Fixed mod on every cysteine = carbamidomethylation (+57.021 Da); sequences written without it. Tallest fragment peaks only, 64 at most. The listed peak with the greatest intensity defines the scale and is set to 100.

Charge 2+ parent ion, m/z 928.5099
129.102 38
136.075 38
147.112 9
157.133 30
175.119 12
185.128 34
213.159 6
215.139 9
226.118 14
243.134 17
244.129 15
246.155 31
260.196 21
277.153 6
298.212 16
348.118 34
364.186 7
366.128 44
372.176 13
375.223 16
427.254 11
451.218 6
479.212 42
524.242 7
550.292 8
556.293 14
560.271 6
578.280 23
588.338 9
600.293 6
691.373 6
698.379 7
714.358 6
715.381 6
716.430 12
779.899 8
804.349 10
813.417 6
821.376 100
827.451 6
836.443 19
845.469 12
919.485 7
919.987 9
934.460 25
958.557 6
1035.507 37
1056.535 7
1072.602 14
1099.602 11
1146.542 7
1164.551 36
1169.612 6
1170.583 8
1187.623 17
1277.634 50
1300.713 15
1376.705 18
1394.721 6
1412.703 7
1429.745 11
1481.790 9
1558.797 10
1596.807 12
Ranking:
* AILEELDNLEKNVDKL	0.90
Molecular formula: C81H138N20O29 | Calculated mass: 1854.9939 Da | Intensity explained: 34% | Backbone bonds with an ion: 12 of 15 | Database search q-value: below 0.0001 | Protein: Phosphoenolpyruvate carboxykinase [GTP] (100115526, A0A7M7G288) | Taxon: Nasonia vitripennis
Explained peaks:
129.102 38 none
136.075 38 none
147.112 9 none
157.133 30 a2
175.119 12 none
185.128 34 b2
213.159 6 none
215.139 9 none
226.118 14 none
243.134 17 none
244.129 15 none
246.155 31 none
260.196 21 y2
277.153 6 none
298.212 16 b3
348.118 34 none
364.186 7 none
366.128 44 none
372.176 13 int LEE
375.223 16 y3
427.254 11 b4
451.218 6 none
479.212 42 none
524.242 7 none
550.292 8 none
556.293 14 b5
560.271 6 none
578.280 23 none
588.338 9 y5
600.293 6 none
691.373 6 none
698.379 7 none
714.358 6 none
715.381 6 y12(2+)
716.430 12 y6
779.899 8 y13(2+)
804.349 10 none
813.417 6 none
821.376 100 none
827.451 6 y7-H2O
836.443 19 y14(2+)
845.469 12 y7
919.485 7 precursor-H2O(2+)
919.987 9 precursor-NH3(2+)
934.460 25 none
958.557 6 y8
1035.507 37 none
1056.535 7 none
1072.602 14 y9
1099.602 11 none
1146.542 7 none
1164.551 36 none
1169.612 6 y10-H2O
1170.583 8 y10-NH3
1187.623 17 y10
1277.634 50 none
1300.713 15 y11
1376.705 18 none
1394.721 6 none
1412.703 7 y12-NH3
1429.745 11 y12
1481.790 9 b13
1558.797 10 y13
1596.807 12 b14

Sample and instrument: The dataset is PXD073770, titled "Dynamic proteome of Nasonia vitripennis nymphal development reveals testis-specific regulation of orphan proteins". This sample is of Nasonia vitripennis origin. Proteins were proteolysed with trypsin. The instrument in this experiment was Q Exactive HF.